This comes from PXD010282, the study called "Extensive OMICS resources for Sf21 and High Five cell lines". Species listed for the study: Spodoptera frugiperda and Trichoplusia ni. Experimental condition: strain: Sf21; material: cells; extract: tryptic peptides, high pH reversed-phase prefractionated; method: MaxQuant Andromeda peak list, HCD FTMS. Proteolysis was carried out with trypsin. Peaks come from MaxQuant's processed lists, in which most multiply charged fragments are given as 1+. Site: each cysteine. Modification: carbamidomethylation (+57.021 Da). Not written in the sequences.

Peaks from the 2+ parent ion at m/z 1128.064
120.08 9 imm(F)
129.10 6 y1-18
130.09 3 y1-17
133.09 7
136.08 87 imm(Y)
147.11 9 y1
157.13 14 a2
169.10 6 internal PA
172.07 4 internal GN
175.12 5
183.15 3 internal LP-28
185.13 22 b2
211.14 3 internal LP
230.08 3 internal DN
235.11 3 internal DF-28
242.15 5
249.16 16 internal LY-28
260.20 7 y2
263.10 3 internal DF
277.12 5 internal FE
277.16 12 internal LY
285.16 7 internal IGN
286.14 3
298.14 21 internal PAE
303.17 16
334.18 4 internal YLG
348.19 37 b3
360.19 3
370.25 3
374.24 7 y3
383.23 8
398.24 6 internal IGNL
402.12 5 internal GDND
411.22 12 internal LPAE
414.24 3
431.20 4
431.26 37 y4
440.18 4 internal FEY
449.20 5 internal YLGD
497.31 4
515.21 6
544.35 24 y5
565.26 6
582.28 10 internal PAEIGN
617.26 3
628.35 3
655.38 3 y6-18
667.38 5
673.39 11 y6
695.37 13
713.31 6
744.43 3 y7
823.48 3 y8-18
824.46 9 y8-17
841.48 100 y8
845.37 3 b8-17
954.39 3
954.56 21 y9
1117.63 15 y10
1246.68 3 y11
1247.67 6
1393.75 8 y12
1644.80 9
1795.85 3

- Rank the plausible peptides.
  ALYLGDNDFEYLPAEIGNLK (high)

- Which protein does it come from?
  Ras suppressor protein 1 (LOC118268561, A0A2H1VVK9, Spodoptera frugiperda), residues 152 to 171.